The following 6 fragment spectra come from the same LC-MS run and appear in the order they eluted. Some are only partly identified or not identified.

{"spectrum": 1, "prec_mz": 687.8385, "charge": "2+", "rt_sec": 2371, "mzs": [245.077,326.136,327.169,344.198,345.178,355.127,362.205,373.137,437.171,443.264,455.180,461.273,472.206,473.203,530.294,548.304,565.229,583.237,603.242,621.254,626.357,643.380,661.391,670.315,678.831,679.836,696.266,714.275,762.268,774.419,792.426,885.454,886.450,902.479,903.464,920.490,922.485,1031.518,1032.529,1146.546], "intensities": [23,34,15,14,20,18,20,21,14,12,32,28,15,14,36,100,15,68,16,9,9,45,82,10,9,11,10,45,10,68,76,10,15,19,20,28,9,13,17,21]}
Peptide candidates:
1) EVDE[Dehydrated]QMLSVQSK, probability 0.65
2) EVD[Dehydrated]EQMLSVQSK, probability 0.20
Positional isomers that this scan does not fully resolve.
Source protein: Tubulin beta-4A chain (TUBB4A, P04350)
Explained peaks for the first candidate: [(326.136, "b3-H2O"), (344.198, "y3-H2O"), (345.178, "y3-NH3"), (355.127, "int(DE[Dehydrated]Q)"), (362.205, "y3"), (437.171, "b4-H2O"), (443.264, "y4-H2O"), (455.180, "b4"), (461.273, "y4"), (530.294, "y5-H2O"), (548.304, "y5"), (565.229, "b5-H2O"), (583.237, "b5"), (643.380, "y6-H2O"), (661.391, "y6"), (678.831, "precursor-H2O²⁺"), (696.266, "b6-H2O"), (714.275, "b6"), (774.419, "y7-H2O"), (792.426, "y7"), (902.479, "y8-H2O"), (903.464, "y8-NH3"), (920.490, "y8"), (1031.518, "y9"), (1146.546, "y10")]

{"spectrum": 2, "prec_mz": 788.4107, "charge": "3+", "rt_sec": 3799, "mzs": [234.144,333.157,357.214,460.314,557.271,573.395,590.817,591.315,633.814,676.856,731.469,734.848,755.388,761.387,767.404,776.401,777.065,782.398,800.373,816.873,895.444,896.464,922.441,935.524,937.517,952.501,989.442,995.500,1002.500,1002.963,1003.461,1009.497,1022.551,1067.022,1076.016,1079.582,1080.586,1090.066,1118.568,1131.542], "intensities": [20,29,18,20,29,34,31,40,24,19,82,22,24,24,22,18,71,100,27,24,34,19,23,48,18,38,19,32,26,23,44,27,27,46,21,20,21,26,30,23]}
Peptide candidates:
1) QGFQLTHSLGGGTGSGM[Oxidation]GTLLISK, probability 0.45
2) QGFQLTHSLGGGTGSGM[Oxidation]GTLLLSK, probability 0.45
The I/L forms fit the peaks equally well.
Explained peaks for the first candidate: [(234.144, "y2"), (333.157, "b3"), (460.314, "y4"), (557.271, "b5-NH3"), (573.395, "y5"), (590.817, "y12²⁺"), (591.315, "y12²⁺ 13C"), (633.814, "b13-H2O²⁺"), (731.469, "y7"), (734.848, "b16-NH3²⁺"), (767.404, "y17-H2O²⁺"), (776.401, "y17²⁺"), (782.398, "precursor-H2O³⁺"), (816.873, "b17²⁺"), (895.444, "y19²⁺"), (935.524, "y9"), (995.500, "b9-NH3"), (1022.551, "y10"), (1079.582, "y11"), (1080.586, "y11 13C")]

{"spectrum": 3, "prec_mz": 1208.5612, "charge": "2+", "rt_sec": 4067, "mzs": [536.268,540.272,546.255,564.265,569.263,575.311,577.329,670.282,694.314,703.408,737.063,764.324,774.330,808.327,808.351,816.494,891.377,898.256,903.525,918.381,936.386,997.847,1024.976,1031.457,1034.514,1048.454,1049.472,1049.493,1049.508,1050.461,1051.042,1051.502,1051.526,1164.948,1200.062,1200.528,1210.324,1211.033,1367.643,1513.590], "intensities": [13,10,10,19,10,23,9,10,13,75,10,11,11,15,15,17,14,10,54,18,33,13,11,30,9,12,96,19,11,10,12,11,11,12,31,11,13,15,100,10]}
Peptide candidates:
1) YADLTEDQLPSC[Trioxidation]ESLKDTIAR, probability 0.35
Explained peaks: [(536.268, "a5"), (546.255, "b5-H2O"), (564.265, "b5"), (575.311, "y5"), (703.408, "y6"), (808.327, "b7"), (816.494, "y7"), (903.525, "y8"), (918.381, "b8-H2O"), (936.386, "b8"), (1024.976, "y18-H2O²⁺"), (1031.457, "b9-H2O"), (1049.472, "b9"), (1200.062, "precursor-NH3²⁺"), (1367.643, "y12"), (1513.590, "b13")]

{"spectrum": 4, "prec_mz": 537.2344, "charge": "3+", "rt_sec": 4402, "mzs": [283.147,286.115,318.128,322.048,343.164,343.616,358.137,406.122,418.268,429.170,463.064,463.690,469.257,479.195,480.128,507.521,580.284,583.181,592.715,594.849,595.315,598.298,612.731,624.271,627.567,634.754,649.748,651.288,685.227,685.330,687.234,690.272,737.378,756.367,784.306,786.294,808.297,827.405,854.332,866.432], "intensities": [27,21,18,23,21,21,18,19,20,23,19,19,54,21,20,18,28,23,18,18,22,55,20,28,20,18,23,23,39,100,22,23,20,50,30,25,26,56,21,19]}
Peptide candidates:
1) VVIGM[Oxidation]DVAASEFFR + an iron(III) ion in place of three protons (+52.911 Da) (site open), probability 0.40
Explained peaks: [(343.164, "y5²⁺"), (469.257, "y3"), (580.284, "y4-H2O"), (598.298, "y4"), (685.330, "y5"), (756.367, "y6"), (827.405, "y7"), (854.332, "b8")]

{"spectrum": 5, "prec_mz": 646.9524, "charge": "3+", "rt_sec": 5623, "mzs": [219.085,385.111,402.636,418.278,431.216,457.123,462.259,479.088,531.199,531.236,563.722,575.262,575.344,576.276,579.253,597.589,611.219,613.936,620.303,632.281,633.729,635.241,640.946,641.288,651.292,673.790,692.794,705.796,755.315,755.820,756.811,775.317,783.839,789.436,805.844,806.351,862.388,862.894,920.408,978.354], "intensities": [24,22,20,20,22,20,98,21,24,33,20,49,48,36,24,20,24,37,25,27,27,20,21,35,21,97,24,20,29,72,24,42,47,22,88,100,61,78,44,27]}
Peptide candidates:
1) TDITYPAGFMDVISIDK with an iron(III) ion in place of three protons (+52.911 Da); the site is not settled, probability 0.40
Explained peaks: [(431.216, "b4"), (462.259, "y4"), (575.344, "y5"), (576.276, "b5-H2O"), (640.946, "precursor-H2O³⁺")]

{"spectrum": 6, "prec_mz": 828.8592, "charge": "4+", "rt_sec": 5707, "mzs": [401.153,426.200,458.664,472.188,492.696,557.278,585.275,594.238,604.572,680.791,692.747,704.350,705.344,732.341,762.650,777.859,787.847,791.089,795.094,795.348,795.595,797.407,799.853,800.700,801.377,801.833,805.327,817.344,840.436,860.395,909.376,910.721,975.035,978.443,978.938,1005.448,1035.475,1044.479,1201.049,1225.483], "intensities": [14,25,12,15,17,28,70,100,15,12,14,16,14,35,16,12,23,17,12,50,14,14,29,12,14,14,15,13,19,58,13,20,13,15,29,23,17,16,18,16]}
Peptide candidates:
1) GGWGGGGGGWGGGGGGGGGWGGGGGGGRGGFQ[Deamidated]GRGDYGGR at M+2, probability 0.25
2) GGWGGGGGGWGGGGGGGGGWGGGGGGGRGGFQGRGDYGGR at M+3, probability 0.05
The extra dalton could be deamidation or an isotope peak.
Explained peaks for the first candidate: [(472.188, "b6"), (777.859, "y16²⁺")]

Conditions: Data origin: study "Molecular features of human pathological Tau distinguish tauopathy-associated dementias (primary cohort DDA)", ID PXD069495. Material from Homo sapiens was analysed. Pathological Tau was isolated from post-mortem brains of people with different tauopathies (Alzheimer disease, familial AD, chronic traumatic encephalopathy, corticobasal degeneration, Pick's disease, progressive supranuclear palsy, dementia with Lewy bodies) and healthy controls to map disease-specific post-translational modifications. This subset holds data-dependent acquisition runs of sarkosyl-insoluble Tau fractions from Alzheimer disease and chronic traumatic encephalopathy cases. Conditions of this sample: material: cerebral cortex; clinical group: chronic traumatic encephalopathy; extract: sarkosyl-insoluble fraction. Protease for the digest: trypsin. Acquisition was done on timsTOF Pro.